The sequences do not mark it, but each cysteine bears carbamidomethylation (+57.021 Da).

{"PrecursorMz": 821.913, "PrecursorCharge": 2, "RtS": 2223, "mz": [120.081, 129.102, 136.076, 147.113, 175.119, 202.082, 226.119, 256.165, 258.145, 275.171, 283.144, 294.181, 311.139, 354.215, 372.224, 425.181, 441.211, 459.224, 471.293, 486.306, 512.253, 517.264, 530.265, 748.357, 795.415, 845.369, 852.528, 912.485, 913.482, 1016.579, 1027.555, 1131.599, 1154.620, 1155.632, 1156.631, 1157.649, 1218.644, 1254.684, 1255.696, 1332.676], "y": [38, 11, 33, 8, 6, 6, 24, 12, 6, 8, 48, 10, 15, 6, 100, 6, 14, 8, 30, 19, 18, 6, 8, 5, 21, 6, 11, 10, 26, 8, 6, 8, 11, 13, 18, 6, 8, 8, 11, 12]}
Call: FYNSDGDFLIVPQK (confidence 0.99)
Modifications: none
Monoisotopic mass: 1641.8039 Da
Matched intensity: 59%
Cleavages seen: 8 of 13
Organism: Homo sapiens
Precursor neutral mass: 1641.811 Da
Order not fixed by the main ion series: F1-Y2, G6-I10
Explained peaks: 120.081 is F immonium; 129.102 is y1-H2O; 136.076 is Y immonium; 147.113 is y1; 202.082 is internal NS; 226.119 is internal PQ; 258.145 is y2-NH3; 275.171 is y2; 283.144 is a2; 311.139 is b2; 354.215 is y3-H2O; 372.224 is y3; 425.181 is b3; 471.293 is y4; 1016.579 is y9; 1131.599 is y10; 1218.644 is y11; 1332.676 is y12

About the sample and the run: The analysed material came from Homo sapiens. The sample: run type: fraction series; strain: Hep3B; material: cells; health: hepatocellular carcinoma; method: Q Exactive, data-dependent LC-MS/MS; fraction: fraction 10. Method used for fragmentation: HCD.